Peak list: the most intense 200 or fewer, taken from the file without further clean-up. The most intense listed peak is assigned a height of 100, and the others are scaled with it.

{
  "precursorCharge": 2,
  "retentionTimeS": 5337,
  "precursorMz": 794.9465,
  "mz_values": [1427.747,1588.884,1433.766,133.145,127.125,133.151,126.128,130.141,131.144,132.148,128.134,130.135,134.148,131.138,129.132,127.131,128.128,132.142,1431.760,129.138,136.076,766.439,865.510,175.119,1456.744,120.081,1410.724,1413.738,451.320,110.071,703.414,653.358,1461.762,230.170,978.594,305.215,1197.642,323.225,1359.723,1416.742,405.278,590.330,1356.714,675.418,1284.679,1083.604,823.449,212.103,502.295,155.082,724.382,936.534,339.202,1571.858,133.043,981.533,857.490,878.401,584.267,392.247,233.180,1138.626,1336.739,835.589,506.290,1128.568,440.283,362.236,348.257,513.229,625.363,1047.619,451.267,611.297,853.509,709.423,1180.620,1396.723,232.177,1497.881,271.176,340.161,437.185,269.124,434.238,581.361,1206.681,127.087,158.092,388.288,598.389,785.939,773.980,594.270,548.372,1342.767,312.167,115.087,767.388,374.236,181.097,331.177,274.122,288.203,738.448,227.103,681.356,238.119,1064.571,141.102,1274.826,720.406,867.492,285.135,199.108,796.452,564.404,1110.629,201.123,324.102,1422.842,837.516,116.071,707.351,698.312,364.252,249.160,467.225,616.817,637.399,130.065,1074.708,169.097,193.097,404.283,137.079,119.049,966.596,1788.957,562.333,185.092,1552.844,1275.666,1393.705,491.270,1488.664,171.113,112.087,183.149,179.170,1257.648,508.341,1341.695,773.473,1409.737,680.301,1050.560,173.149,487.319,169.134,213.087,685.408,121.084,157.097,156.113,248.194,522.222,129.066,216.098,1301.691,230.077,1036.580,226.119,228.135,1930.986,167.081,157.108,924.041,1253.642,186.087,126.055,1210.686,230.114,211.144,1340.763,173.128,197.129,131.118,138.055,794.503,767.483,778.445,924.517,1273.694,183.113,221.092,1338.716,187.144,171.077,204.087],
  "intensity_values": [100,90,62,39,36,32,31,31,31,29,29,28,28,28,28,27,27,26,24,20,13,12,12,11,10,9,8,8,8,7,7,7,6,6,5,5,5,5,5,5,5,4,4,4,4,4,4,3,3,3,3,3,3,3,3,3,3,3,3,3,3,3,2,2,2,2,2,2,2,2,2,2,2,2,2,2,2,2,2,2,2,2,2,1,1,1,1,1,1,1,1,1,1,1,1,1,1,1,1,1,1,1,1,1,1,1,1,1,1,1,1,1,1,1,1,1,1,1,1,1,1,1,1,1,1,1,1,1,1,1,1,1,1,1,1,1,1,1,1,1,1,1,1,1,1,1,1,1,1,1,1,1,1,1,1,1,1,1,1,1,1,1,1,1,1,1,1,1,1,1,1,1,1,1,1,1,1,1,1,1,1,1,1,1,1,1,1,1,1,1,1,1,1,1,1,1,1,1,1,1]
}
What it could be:
  [+304.2071]-SNFLVLC[+57.0215]YLR (very strong)
Modifications: a TMTpro tag on the N-terminus and carbamidomethylation on C7; Formula: C67[13C]7H118N16[15N]2O18S; Calculated monoisotopic mass: 1587.8768 Da; Mass error: +1.1 ppm; Matched intensity: 62%; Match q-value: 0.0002; Source protein: Prolyl endopeptidase (Prep, O70196); Species: Rattus norvegicus; Precursor neutral mass: 1587.878 Da; Residues whose order the peaks leave open: none
Peak annotations:
112.087: immonium R-NH3
120.081: immonium F
121.084: immonium F 13C
126.128: reporter ion
127.125: reporter ion
127.131: reporter ion
128.128: reporter ion
128.134: reporter ion
129.132: reporter ion
129.138: reporter ion
130.135: reporter ion
130.141: reporter ion
131.138: reporter ion
131.144: reporter ion
132.142: reporter ion
132.148: reporter ion
133.043: immonium C(cam)
133.145: reporter ion
133.151: reporter ion
134.148: reporter ion
136.076: immonium Y
137.079: immonium Y 13C
157.108: y1-H2O
158.092: y1-NH3
175.119: y1
271.176: y2-NH3
288.203: y2
305.215: whole tag
364.252: a1
392.247: b1
434.238: y3-NH3
437.185: int LC[+57.0215]Y
451.267: y3
506.290: b2
594.270: y4-NH3
611.297: y4
625.363: a3
653.358: b3
707.351: y5-NH3
724.382: y5
738.448: a4
766.439: b4
785.939: prec-H2O++
823.449: y6
837.516: a5
865.510: b5
936.534: y7
978.594: b6
1083.604: y8
1110.629: a7
1138.626: b7
1180.620: y9-NH3
1197.642: y9
1273.694: a8
1301.691: b8
1588.884: prec

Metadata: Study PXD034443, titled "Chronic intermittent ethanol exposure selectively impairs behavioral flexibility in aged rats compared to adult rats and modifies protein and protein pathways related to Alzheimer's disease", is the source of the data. Sampled organism(s): Rattus norvegicus. The proteins underwent trypsin digestion. The peptides were measured on Q Exactive HF.